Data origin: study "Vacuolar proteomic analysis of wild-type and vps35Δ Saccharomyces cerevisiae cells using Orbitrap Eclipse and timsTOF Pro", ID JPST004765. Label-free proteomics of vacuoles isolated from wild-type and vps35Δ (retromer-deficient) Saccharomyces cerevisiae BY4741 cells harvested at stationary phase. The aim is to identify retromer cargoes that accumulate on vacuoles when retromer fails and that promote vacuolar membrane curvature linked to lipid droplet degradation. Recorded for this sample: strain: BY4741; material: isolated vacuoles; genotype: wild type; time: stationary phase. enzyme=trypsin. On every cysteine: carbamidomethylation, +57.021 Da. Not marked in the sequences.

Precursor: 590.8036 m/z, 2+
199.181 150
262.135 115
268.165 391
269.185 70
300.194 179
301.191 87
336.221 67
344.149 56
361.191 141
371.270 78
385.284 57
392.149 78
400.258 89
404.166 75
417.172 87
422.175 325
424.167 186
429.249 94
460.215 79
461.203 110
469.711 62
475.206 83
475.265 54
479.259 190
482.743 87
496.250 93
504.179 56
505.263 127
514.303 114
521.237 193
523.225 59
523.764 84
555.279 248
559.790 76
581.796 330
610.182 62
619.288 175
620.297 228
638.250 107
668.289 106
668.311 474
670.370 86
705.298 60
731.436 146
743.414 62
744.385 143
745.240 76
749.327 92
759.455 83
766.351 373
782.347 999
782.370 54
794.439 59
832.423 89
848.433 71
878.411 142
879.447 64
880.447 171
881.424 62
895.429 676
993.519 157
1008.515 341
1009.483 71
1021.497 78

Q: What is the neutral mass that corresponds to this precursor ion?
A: Subtract 1.00728 from the m/z and multiply the result by 2: 1179.593 Da.

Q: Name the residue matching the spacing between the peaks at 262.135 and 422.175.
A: Gap: 160.040 | Match: cysteine (C) with carbamidomethylation | Residue mass: 160.031

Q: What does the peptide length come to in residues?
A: It has 10 residues.

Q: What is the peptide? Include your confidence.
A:
  ATLLNFVCDK, near certain, 99%

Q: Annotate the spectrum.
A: 262.135 -> y2, 422.175 -> y3, 521.237 -> y4, 668.311 -> y5, 782.347 -> y6, 895.429 -> y7, 1008.515 -> y8, 555.279 -> y9++, 404.166 -> y3-H2O, 878.411 -> y7-NH3, 496.250 -> y8-NH3++, 268.165 -> b3-H2O, 581.796 -> precursor-H2O++

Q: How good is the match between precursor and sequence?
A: The error is -2.7 ppm, given a calculated m/z of 590.8052.

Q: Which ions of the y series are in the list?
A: y2, y3, y4, y5, y6, y7, y8 and y9.